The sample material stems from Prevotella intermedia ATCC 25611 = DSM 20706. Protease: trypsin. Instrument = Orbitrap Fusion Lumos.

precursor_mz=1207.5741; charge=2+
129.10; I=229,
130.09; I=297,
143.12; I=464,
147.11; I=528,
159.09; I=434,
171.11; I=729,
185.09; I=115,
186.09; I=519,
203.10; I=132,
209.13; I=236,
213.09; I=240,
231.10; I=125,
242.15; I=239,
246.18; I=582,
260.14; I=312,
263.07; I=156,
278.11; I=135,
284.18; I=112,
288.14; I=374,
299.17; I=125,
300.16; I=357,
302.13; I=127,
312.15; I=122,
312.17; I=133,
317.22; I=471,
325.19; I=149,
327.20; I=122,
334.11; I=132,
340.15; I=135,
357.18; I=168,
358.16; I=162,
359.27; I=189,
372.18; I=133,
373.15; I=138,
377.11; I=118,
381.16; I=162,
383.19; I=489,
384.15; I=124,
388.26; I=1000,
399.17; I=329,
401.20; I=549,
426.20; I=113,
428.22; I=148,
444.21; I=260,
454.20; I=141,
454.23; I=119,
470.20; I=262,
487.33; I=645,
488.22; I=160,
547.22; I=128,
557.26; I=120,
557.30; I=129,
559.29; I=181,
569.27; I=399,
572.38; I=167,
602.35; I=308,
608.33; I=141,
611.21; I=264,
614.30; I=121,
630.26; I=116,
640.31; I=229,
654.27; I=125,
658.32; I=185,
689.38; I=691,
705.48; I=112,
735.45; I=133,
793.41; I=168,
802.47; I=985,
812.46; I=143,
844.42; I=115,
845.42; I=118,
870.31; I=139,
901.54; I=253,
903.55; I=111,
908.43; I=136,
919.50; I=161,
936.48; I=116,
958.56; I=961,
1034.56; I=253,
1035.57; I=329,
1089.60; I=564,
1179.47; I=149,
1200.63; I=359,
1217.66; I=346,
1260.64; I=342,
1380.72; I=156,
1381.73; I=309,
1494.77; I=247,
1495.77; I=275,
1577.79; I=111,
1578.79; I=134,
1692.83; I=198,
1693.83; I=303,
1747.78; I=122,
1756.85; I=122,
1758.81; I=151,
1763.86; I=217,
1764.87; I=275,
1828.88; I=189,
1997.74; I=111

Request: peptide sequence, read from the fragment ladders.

Given a precursor m/z of 1207.5741 and a charge of 2+, the neutral mass equals 2413.134 Da.

y ions: C-terminus first, starting mass water plus a proton (19.018):
y1 147.11: +128.09 = K
y2 246.18: +99.07 = V
y3 317.22: +71.04 = A
y4 388.26: +71.04 = A
y5 487.33: +99.07 = V
y6 602.35: +115.02 = D
y7 689.38: +87.03 = S
y8 802.47: +113.09 = L/I
y9 901.54: +99.07 = V
y10 958.56: +57.02 = G
y11 1089.60: +131.04 = M
y12 1217.66: +128.06 = Q
y13 1380.72: +163.06 = Y
y14 1494.77: +114.05 = N
Gap from the last y ion to MH+: 919.37 = an unassigned stretch

Reading the b ions from the N-terminus, with a proton (1.007) as the start:
b2 171.11: +170.10 = a gap that may be A + V, or G + L/I (this step gives no order)
b3 300.16: +129.05 = E
b4 401.20: +101.04 = T
b6 658.32: +257.12 = a gap that may be A + W, or E + K, or E + Q (this step gives no order)

Joining the ladders at b 658.32 and y 1494.77: 262.06 = a gap that may be D + M(+15.99) (this step gives no order)

Sequence with mass gaps: [170.10 Da]ET[257.12 Da][262.06 Da]NYQMGVLSDVAAVK. I and L are not distinguished.

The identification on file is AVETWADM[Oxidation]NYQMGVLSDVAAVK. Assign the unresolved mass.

AV weighs 170.106, for the gap of 170.10.
WA weighs 257.116, for the gap of 257.12.
DM[Oxidation] weighs 262.062, for the gap of 262.06.
Its calculated mass is 2413.129 Da, and the precursor gives 2413.134.

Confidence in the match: 99%
Identified fragments: 129.10 is y1-H2O, 130.09 is y1-NH3, 143.12 is a2, 147.11 is y1, 159.09 is imm W, 171.11 is b2, 203.10 is internal-ET-CO, 213.09 is internal-ET-H2O, 231.10 is internal-ET, 242.15 is internal-VAA, 246.18 is y2, 260.14 is internal-TW-CO, 263.07 is internal-DM[Oxidation], 278.11 is internal-NY, 288.14 is internal-TW, 300.16 is b3, 302.13 is internal-SDV, 317.22 is y3, 334.11 is internal-ADM[Oxidation], 357.18 is internal-DVAA, 373.15 is internal-WAD, 377.11 is internal-DM[Oxidation]N, 383.19 is b4-H2O, 388.26 is y4, 401.20 is b4, 487.33 is y5, 488.22 is internal-ETWA, 569.27 is b5-H2O, 602.35 is y6, 640.31 is b6-H2O, 658.32 is b6, 689.38 is y7, 802.47 is y8, 901.54 is y9, 958.56 is y10, 1089.60 is y11, 1200.63 is y12-NH3, 1217.66 is y12, 1380.72 is y13, 1494.77 is y14, 1495.77 is y14+i, 1692.83 is y16-CH4SO, 1693.83 is y16-CH4SO+i, 1763.86 is y17-CH4SO, 1764.87 is y17-CH4SO+i